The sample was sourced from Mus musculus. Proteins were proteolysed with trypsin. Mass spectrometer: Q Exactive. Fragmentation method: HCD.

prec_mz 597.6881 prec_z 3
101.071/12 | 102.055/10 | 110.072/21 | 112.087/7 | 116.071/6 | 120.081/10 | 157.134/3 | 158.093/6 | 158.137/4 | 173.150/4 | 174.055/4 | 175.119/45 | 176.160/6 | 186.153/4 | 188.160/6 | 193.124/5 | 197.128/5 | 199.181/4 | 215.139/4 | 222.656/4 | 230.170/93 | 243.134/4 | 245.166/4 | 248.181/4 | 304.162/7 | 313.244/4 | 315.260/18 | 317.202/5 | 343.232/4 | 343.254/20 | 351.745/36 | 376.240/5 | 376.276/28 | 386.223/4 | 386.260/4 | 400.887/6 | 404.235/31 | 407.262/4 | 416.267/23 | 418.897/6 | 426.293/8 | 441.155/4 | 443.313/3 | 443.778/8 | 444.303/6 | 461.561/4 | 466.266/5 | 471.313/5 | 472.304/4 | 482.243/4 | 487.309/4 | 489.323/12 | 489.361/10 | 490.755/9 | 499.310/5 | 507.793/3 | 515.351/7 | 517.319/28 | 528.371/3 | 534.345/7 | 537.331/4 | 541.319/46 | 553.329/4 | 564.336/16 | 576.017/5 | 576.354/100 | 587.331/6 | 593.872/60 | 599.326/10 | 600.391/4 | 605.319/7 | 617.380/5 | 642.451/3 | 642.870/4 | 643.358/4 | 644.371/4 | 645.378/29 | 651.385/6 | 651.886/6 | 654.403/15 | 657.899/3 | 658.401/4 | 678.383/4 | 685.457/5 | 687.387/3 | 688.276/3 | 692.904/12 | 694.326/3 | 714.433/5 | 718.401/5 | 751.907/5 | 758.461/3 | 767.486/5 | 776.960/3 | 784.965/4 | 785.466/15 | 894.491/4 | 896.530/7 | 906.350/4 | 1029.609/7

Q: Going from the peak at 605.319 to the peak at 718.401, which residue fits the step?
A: The distance between the peaks is 113.082, which fits the residue mass of leucine or isoleucine (L/I), 113.084.

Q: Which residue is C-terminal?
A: R, arginine.

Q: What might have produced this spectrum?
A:
1) (tmt)-LM(ox)DLLEEGLK(tmt)R 99%

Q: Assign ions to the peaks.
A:
| m/z | ion |
|---|---|
| 102.06 | imm E |
| 112.09 | imm R-NH3 |
| 158.09 | y(1)-NH3+ |
| 175.12 | y(1)+ |
| 230.17 | tag ion |
| 315.26 | a(1)+ |
| 343.23 | y(4)-NH3++ |
| 343.25 | b(1)+ |
| 351.75 | y(4)++ |
| 407.26 | y(5)-H2O++ |
| 416.27 | y(5)++ |
| 426.29 | b(2)-CH4SO+ |
| 515.35 | y(2)-NH3+ |
| 528.37 | GLK(tmt) internal |
| 537.33 | y(7)++ |
| 541.32 | b(3)-CH4SO+ |
| 576.35 | precursor-CH4SO+++ |
| 593.87 | y(8)++ |
| 605.32 | b(3)+ |
| 642.87 | y(9)-NH3++ |
| 651.39 | y(9)++ |
| 651.89 | y(9)++ M+1 |
| 654.40 | b(4)-CH4SO+ |
| 685.46 | y(4)-NH3+ |
| 718.40 | b(4)+ |
| 767.49 | b(5)-CH4SO+ |
| 896.53 | b(6)-CH4SO+ |

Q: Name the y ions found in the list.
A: y1, y4, y5, y7, y8 and y9.

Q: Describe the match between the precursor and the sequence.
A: theoretical_mz=597.6865; error=+2.6 ppm.

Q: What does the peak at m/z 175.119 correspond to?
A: Peak m/z 175.119 -> y(1)+: the last residue (R), charge 1+.